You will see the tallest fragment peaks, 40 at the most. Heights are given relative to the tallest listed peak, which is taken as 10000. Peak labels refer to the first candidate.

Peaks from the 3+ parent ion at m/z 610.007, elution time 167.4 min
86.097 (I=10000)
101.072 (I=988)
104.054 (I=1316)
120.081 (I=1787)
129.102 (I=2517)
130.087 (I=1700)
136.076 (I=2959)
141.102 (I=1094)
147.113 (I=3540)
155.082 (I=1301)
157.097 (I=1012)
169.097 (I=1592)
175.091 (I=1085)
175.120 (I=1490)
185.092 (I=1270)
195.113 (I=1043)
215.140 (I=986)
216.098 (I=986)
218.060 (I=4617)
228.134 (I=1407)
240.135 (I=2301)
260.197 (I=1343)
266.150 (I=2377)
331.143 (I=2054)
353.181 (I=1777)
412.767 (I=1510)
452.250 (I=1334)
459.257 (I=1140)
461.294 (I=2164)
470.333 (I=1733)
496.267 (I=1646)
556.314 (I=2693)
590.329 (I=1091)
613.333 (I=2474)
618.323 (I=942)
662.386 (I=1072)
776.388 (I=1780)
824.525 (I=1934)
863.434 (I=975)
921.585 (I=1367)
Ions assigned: 86.097 immonium L/I, 147.113 y1, 129.102 y1-18, 266.150 int PPA, 461.294 y9^2+, 824.525 y8, 353.181 int ASPP, 470.333 y4, 130.087 y1-17, 412.767 y8^2+, 921.585 y9, 260.197 y2, 452.250 int PPAVS, 104.054 immonium M, 175.091 a2
Top candidate: MASPPAPSPAPPAVSPIIK
Chance of being right: 90%
Other candidates: nothing close
PTMs: none; Monoisotopic mass: 1826.9964 Da; Bonds covered: 5 of 18; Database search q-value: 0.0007; Source protein: CRIB domain-containing protein (CDC42EP1, A0ABI7ZFK7); Protein's organism: Felis catus; Precursor neutral mass: 1826.999 Da; Residues the ladder does not order: M1-A10, P12-S15, P16-I17

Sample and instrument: Organism(s): Felis catus. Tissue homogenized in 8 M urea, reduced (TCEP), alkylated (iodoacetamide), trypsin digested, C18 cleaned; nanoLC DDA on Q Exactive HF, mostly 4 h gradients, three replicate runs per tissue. The protease here was trypsin. Mass spectrometer: Q Exactive HF. Fragmentation method: HCD.